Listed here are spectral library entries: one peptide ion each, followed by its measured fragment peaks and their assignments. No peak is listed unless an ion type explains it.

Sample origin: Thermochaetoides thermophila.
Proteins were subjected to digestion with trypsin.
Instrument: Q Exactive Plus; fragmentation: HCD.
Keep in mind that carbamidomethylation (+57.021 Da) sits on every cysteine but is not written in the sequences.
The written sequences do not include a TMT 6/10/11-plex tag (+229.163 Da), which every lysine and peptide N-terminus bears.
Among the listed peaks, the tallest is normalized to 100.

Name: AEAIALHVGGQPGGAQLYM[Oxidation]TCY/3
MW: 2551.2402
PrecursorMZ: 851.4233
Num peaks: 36
110.071 25 imm H
133.043 15 imm C(cam)
136.075 31 imm Y
212.102 8 internal PGG
230.170 38 whole tag
231.079 9 internal M[Oxidation]T-H2O
249.090 7 internal M[Oxidation]T
262.085 24 internal TC
283.139 8 internal GQP
311.104 10 internal YM[Oxidation]
324.100 9 y2-H2O
342.110 32 y2
411.196 27 internal PGGAQ
443.158 9 y3
468.278 27 b7(2+)
501.286 7 b3
517.812 12 b8(2+)
524.281 11 internal PGGAQL
574.834 14 b10(2+)
614.368 13 b4
638.863 69 b11(2+)
685.407 30 b5
715.900 9 b13(2+)
716.401 11 b13(2+) M+1
744.410 36 b14(2+)
779.929 41 b15(2+)
798.491 58 b6
835.450 10 b16-NH3(2+)
843.957 100 b16(2+)
891.985 9 b17-NH3(2+)
900.501 57 b17(2+)
935.552 18 b7
982.028 16 b18(2+)
1034.620 20 b8
1212.539 7 y11-CH4SO
1276.722 36 b11
Confidence: 99%

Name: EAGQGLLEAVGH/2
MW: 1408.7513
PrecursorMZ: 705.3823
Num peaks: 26
110.071 37 imm H
156.076 83 y1
171.112 4 internal GL
195.087 14 y2-H2O
213.098 100 y2
230.170 24 whole tag
243.133 11 internal LE
312.166 19 y3
359.212 10 b1
383.203 13 y4
430.253 6 b2
512.246 5 y5
587.334 4 a4
615.328 17 b4
672.350 48 b5
757.441 15 a6
785.434 87 b6
870.521 4 a7
898.518 39 b7
999.568 7 a8
1027.561 66 b8
1070.603 6 a9
1098.598 69 b9
1169.668 7 a10
1197.666 34 b10
1254.687 27 b11
Confidence: 99%

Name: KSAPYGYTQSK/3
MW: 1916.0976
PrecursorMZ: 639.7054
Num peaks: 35
136.075 12 imm Y
230.170 54 whole tag
294.217 9 b1(2+)
337.733 24 b2(2+)
373.251 96 b3(2+)
376.275 42 y1
421.777 18 b4(2+)
463.307 100 y2
503.309 58 b5(2+)
531.820 82 b6(2+)
574.339 15 y3-NH3
586.809 21 y8(2+)
587.426 17 b1
591.365 78 y3
613.352 79 b7(2+)
633.702 45 prec-H2O(3+)
634.034 73 prec-NH3(3+)
654.870 13 b8-H2O(2+)
663.876 46 b8(2+)
674.459 17 b2
692.413 97 y4
717.500 22 a3
727.905 29 b9(2+)
745.497 48 b3
771.420 22 b10(2+)
855.476 26 y5
912.498 69 y6
1005.614 15 b5
1062.634 24 b6
1075.560 29 y7
1172.614 58 y8
1197.697 10 a7
1225.701 14 b7
1243.651 7 y9
1326.749 8 b8
Confidence: 99%

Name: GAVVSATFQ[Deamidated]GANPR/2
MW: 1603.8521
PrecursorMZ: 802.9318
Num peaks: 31
120.080 12 imm F
175.118 22 y1
230.170 100 whole tag
255.144 55 y2-NH3
272.171 33 y2
287.191 17 b1
330.233 17 a2
358.228 64 b2
369.187 19 y3-NH3
429.301 24 a3
457.296 74 b3
514.271 51 y5
528.368 10 a4
556.364 60 b4
643.399 28 b5
714.433 31 b6
790.382 11 y7
793.923 30 prec-H2O(2+)
797.470 9 b7-H2O
815.484 36 b7
874.409 8 y8-NH3
891.433 12 y8
945.441 24 y9-NH3
962.464 14 y9
1049.497 76 y10
1091.587 35 b9
1148.568 65 y11
1219.646 22 b11
1247.636 36 y12
1318.671 17 y13
1333.693 23 b12
Confidence: 99%